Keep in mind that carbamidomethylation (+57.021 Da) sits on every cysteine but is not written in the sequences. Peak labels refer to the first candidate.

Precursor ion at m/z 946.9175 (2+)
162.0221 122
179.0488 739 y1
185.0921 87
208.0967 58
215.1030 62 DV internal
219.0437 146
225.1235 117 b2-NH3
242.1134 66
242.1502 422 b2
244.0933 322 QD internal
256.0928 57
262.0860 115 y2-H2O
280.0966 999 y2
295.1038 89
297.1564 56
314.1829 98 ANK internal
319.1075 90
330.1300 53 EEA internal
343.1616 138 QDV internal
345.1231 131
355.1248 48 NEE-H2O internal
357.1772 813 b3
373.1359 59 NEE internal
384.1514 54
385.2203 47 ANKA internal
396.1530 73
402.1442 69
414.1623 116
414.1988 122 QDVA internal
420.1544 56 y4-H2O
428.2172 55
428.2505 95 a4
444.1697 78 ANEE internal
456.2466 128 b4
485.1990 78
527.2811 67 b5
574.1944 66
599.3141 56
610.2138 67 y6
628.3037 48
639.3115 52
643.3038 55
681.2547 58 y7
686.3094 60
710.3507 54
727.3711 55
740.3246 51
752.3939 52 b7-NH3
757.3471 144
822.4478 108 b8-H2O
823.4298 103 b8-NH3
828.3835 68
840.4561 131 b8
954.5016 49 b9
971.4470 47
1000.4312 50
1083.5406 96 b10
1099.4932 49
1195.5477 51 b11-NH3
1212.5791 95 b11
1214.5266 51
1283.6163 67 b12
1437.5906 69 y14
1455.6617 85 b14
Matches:
1. IQDVANKANEEAGDGTTC [99%]
PTMs: only the fixed ones; Precursor mass error: -0.7 ppm; Backbone bonds with an ion: 12 of 17; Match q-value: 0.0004; Source protein: Chaperonin homolog Hsp-60, mitochondrial (hsp-60, P50140); Position in protein: 89-106; Species: Caenorhabditis elegans; Peptide ends: one end was not made by the enzyme; Order not fixed by the main ion series: I1-Q2, N6-A8, G13-D14, G15-T16

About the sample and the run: Sample from Caenorhabditis elegans. Conditions of this sample: strain: syp-4::ha(ie29); gfp::cosa-1(meIs8); genotype: HA-tagged SYP-4, GFP-tagged COSA-1; material: meiotic nuclei from germline; time: young adult (48 hours after L1); medium: peptone-enriched nematode growth medium with E. coli OP50; treatment: bait: anti-HA antibody (SYP-4::HA); extract: anti-HA immunoprecipitation, in-gel digestion. Protease used: chymotrypsin.